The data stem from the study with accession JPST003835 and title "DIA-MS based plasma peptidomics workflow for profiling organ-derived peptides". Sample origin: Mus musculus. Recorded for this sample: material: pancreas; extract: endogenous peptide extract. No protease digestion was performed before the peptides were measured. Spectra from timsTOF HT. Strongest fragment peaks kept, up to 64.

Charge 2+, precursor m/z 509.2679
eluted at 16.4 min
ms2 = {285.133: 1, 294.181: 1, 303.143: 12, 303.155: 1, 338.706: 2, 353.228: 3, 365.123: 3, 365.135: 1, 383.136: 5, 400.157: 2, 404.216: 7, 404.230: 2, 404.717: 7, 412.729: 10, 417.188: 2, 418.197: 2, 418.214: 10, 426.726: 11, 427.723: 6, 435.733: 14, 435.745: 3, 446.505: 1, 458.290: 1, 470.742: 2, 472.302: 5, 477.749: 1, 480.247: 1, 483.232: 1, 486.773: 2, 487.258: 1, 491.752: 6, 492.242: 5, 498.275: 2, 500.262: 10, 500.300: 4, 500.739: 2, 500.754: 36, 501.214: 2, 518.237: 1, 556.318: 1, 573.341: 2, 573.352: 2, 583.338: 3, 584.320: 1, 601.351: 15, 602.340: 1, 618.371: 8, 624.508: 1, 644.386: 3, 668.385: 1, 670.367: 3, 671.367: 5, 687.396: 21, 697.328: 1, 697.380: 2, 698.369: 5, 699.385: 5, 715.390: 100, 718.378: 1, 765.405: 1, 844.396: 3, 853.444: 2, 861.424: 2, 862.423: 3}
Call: RPVFTNHF [firm]
Chemical formula: C48H68N14O11 | Monoisotopic mass: 1016.5192 Da | Precursor error: +2.0 ppm | Matched intensity: 66% | Bonds covered: 6 of 7 | Neutral mass: 1016.521 Da | Stretches of unproven order: P2-V3
Ions assigned: 285.133 (y2-H2O), 303.143 (y2), 353.228 (b3), 400.157 (y3-NH3), 417.188 (y3), 418.214 (b7-NH3++), 426.726 (b7++), 472.302 (a4), 500.262 (precursor-H2O++), 500.300 (b4), 500.754 (precursor-NH3++), 501.214 (y4-NH3), 518.237 (y4), 573.352 (a5), 583.338 (b5-H2O), 584.320 (b5-NH3), 601.351 (b5), 687.396 (a6), 697.380 (b6-H2O), 698.369 (b6-NH3), 715.390 (b6), 844.396 (y7-NH3), 861.424 (y7)